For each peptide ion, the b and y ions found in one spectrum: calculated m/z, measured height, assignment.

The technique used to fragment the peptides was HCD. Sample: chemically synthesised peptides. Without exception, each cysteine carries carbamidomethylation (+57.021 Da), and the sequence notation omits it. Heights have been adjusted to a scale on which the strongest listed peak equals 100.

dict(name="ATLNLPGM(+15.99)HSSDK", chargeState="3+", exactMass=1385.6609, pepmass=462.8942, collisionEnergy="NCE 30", mz_array=[147.113, 173.092, 262.140, 349.172, 360.653, 389.163, 400.219, 436.204, 437.690, 494.232, 513.303, 551.253, 573.263, 607.795, 720.298, 777.320, 874.372, 987.456], intensity_array=[19.7, 23.3, 3.6, 3.8, 1.8, 4.3, 3.4, 7.8, 100.0, 21.1, 1.3, 5.9, 8.2, 2.2, 2.1, 9.5, 78.3, 4.8], ann=["y1", "b2", "y2", "y3", "y6++", "y7++", "b4", "y4", "y8++", "y9++", "b5", "y10++", "y5", "y11++", "y6", "y7", "y8", "y9"])

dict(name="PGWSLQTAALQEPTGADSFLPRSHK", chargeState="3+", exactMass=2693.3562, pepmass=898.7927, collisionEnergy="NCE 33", mz_array=[147.113, 155.081, 284.172, 341.161, 428.193, 624.358, 669.336, 706.868, 737.442, 835.418, 841.420, 884.510, 912.457, 927.479, 971.542, 1025.542, 1086.569, 1157.606, 1214.628, 1315.675, 1412.728], intensity_array=[27.4, 25.2, 12.7, 22.8, 29.4, 100.0, 32.6, 35.4, 15.4, 16.9, 14.9, 22.5, 49.7, 15.9, 63.4, 19.3, 42.5, 23.2, 34.9, 23.4, 98.9], ann=["y1", "b2", "y2", "b3", "b4", "y5", "b6", "y13++", "y6", "y15++", "b8", "y7", "b9", "y17++", "y8", "b10", "y9", "y10", "y11", "y12", "y13"])

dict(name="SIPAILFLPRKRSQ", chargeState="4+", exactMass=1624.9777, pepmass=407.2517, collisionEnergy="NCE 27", mz_array=[147.076, 201.123, 257.824, 298.176, 344.542, 369.213, 382.237, 386.233, 442.775, 475.961, 482.297, 516.309, 518.305, 572.851, 629.393, 664.912], intensity_array=[2.1, 17.6, 0.9, 1.7, 0.9, 6.4, 1.0, 40.2, 16.9, 88.5, 2.4, 61.8, 1.4, 66.7, 95.8, 100.0], ann=["y1", "b2", "y6+++", "b3", "y8+++", "b4", "y9+++", "y6++", "y7++", "y12+++", "b5", "y8++", "y4", "y9++", "y10++", "y11++"])

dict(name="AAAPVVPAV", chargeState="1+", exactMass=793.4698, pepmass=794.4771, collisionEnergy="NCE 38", mz_array=[118.086, 143.081, 189.123, 214.119, 286.176, 311.171, 385.245, 410.240, 509.308, 581.366], intensity_array=[0.9, 20.2, 12.8, 26.0, 100.0, 59.1, 13.4, 41.5, 5.9, 0.6], ann=["y1", "b2", "y2", "b3", "y3", "b4", "y4", "b5", "b6", "y6"])

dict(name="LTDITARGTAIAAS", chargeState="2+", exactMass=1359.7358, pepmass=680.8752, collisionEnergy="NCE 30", mz_array=[106.050, 177.087, 215.139, 248.124, 330.166, 361.208, 443.250, 465.256, 500.775, 544.298, 557.317, 592.835, 615.335, 628.354, 746.416, 771.436, 817.453, 828.457, 918.500, 929.505, 1000.542, 1031.584, 1113.626, 1146.611, 1184.663, 1247.659, 1255.700], intensity_array=[21.2, 42.4, 33.3, 12.3, 37.2, 3.8, 8.4, 7.1, 49.8, 2.6, 20.5, 11.4, 2.8, 2.9, 4.1, 8.7, 13.3, 2.7, 31.9, 11.7, 100.0, 9.2, 65.2, 24.9, 46.6, 4.9, 2.5], ann=["y1", "y2", "b2", "y3", "b3", "y4", "b4", "b9++", "b10++", "b5", "b11++", "b12++", "b6", "b13++", "y8", "b7", "y9", "b8", "y10", "b9", "b10", "y11", "b11", "y12", "b12", "y13", "b13"])

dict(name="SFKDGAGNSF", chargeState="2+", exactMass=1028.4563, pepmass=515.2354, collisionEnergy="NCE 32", mz_array=[166.086, 235.108, 253.118, 268.129, 332.158, 363.203, 367.161, 424.183, 432.696, 471.719, 478.230, 495.220, 535.251, 552.241, 606.288, 663.310, 667.268, 777.353, 795.363, 864.385, 942.432], intensity_array=[100.0, 36.9, 62.3, 0.6, 0.5, 3.4, 3.3, 6.2, 9.7, 0.5, 12.6, 0.9, 6.8, 1.8, 16.4, 17.4, 2.4, 38.4, 41.5, 10.5, 2.1], ann=["y1", "b2", "y2", "b5++", "b7++", "b3", "y3", "y4", "b9++", "y9++", "b4", "y5", "b5", "y6", "b6", "b7", "y7", "b8", "y8", "b9", "y9"])

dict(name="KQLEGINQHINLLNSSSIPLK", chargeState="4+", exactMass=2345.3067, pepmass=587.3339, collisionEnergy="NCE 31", mz_array=[147.113, 257.161, 260.197, 357.250, 370.245, 463.593, 470.334, 499.287, 524.780, 556.309, 557.366, 568.313, 581.322, 638.344, 644.398, 669.393, 694.886, 696.380, 731.430, 751.428, 783.436, 808.449, 845.473, 851.965, 911.495, 1048.553, 1161.637], intensity_array=[12.7, 2.0, 4.0, 64.9, 2.3, 2.2, 4.8, 1.7, 14.2, 5.0, 16.6, 2.4, 15.9, 100.0, 18.7, 3.8, 91.5, 2.2, 20.3, 18.6, 1.7, 8.6, 34.8, 2.1, 4.1, 3.9, 2.2], ann=["y1", "b2", "y2", "y3", "b3", "b12+++", "y4", "b4", "b9++", "b5", "y5", "b15+++", "b10++", "b11++", "y6", "b6", "b12++", "b19+++", "y7", "b13++", "b7", "b14++", "y8", "b15++", "b8", "b9", "b10"])

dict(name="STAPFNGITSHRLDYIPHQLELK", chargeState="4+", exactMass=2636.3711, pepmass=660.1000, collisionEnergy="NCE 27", mz_array=[147.113, 189.087, 260.124, 260.197, 357.177, 432.751, 502.324, 570.824, 617.336, 630.382, 674.037, 712.052, 761.074, 767.441, 793.425, 817.104, 830.908, 831.460, 864.494, 874.976, 925.500, 1004.505, 1010.552, 1067.574, 1140.641, 1141.108], intensity_array=[3.9, 11.8, 2.5, 10.9, 1.2, 8.9, 1.3, 2.4, 2.4, 2.8, 6.0, 18.7, 19.2, 1.9, 100.0, 29.2, 2.0, 1.8, 12.3, 3.0, 8.5, 1.9, 4.3, 7.7, 1.9, 2.1], ann=["y1", "b2", "b3", "y2", "b4", "y7++", "y4", "y9++", "y15+++", "y5", "y17+++", "y18+++", "y19+++", "y6", "y20+++", "y21+++", "b15++", "y13++", "y7", "y14++", "y15++", "b18++", "y17++", "y18++", "y9", "y19++"])

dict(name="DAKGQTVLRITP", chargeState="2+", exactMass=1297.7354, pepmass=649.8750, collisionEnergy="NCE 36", mz_array=[116.071, 187.071, 217.118, 301.151, 315.166, 372.188, 485.277, 486.303, 500.246, 541.819, 556.843, 592.343, 592.362, 599.388, 601.294, 698.456, 700.362, 799.504, 927.562, 969.548, 984.584, 1082.632, 1112.679, 1183.679], intensity_array=[26.7, 8.4, 14.4, 0.3, 5.6, 18.6, 22.2, 12.1, 7.3, 5.3, 29.1, 13.4, 13.4, 16.3, 1.1, 15.9, 2.1, 36.2, 19.3, 4.1, 100.0, 1.9, 3.6, 1.2], ann=["y1", "b2", "y2", "b6++", "b3", "b4", "b9++", "y4", "b5", "b10++", "y10++", "b11++", "y11++", "y5", "b6", "y6", "b7", "y7", "y8", "b9", "y9", "b10", "y10", "b11"])

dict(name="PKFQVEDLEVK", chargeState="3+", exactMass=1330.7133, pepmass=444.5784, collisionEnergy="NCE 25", mz_array=[147.113, 226.155, 244.658, 246.181, 251.145, 300.679, 302.171, 365.200, 373.223, 375.224, 416.227, 422.714, 479.256, 488.308, 501.282, 543.777, 553.790, 593.311, 600.350, 603.335, 617.838, 729.393, 732.377, 831.446, 844.420, 957.504, 1086.547], intensity_array=[33.3, 13.3, 3.6, 69.4, 6.0, 19.0, 2.9, 14.8, 3.7, 20.5, 12.4, 21.5, 7.6, 33.5, 20.7, 24.6, 6.4, 22.0, 11.9, 100.0, 34.8, 6.0, 86.0, 11.1, 11.1, 7.8, 9.6], ann=["y1", "b2", "y4++", "y2", "b4++", "b5++", "y5++", "b6++", "b3", "y3", "y7++", "b7++", "b8++", "y4", "b4", "b9++", "y9++", "b10++", "b5", "y5", "y10++", "b6", "y6", "y7", "b7", "b8", "b9"])